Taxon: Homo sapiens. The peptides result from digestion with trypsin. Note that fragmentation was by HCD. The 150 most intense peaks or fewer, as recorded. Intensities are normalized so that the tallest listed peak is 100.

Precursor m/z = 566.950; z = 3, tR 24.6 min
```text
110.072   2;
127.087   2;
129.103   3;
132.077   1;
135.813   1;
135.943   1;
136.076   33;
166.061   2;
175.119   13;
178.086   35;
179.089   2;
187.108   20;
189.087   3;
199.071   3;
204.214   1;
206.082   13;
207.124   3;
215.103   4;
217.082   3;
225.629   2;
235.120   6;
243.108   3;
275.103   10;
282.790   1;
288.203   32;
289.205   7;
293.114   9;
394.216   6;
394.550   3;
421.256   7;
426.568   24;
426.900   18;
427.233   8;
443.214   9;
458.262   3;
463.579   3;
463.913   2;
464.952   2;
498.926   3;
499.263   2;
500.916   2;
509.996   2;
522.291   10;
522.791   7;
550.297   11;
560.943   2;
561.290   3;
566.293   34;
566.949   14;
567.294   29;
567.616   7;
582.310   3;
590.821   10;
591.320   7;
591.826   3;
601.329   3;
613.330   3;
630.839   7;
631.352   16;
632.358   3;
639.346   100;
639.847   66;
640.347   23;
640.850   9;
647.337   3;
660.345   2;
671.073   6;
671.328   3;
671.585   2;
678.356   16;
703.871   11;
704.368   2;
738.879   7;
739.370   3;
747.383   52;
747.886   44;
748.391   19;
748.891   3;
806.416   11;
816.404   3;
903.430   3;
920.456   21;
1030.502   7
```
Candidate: [+42.0106]-YSEPHQQRPPVYR
Probability correct: 99%
Close rivals: none found
Mods: acetylation on the N-terminus | Calculated monoisotopic mass: 1697.8274 Da | From protein: Testis-expressed protein 13A (TEX13A, Q9BXU3) | Protein positions: 363-375 | Precursor neutral mass: 1697.828 Da
Peaks accounted for: immonium H 110.072, immonium Y 136.076, y_1 175.119, a_1 178.086, a_1+i 179.089, SE-CO internal 189.087, SE-H2O internal 199.071, b_1 206.082, PH-CO internal 207.124, SE internal 217.082, PH internal 235.120, b_2-H2O 275.103, b_2 293.114, y_10³⁺ 426.568, y_10³⁺+i 426.900, y_10³⁺+2i 427.233, y_7²⁺ 458.262, y_8²⁺ 522.291, y_8²⁺+i 522.791, p-H2O³⁺ 560.943, p³⁺ 566.949, y_9-NH3²⁺ 582.310, y_9²⁺ 590.821, y_9²⁺+i 591.320, y_9²⁺+2i 591.826, y_10-NH3²⁺ 630.839, y_5 631.352, y_5+i 632.358, y_10²⁺ 639.346, y_10²⁺+i 639.847, y_10²⁺+2i 640.347, y_10²⁺+3i 640.850, PHQQR internal 647.337, y_11²⁺ 703.871, y_11²⁺+i 704.368, y_12²⁺ 747.383, y_12²⁺+i 747.886, y_12²⁺+2i 748.391, y_12²⁺+3i 748.891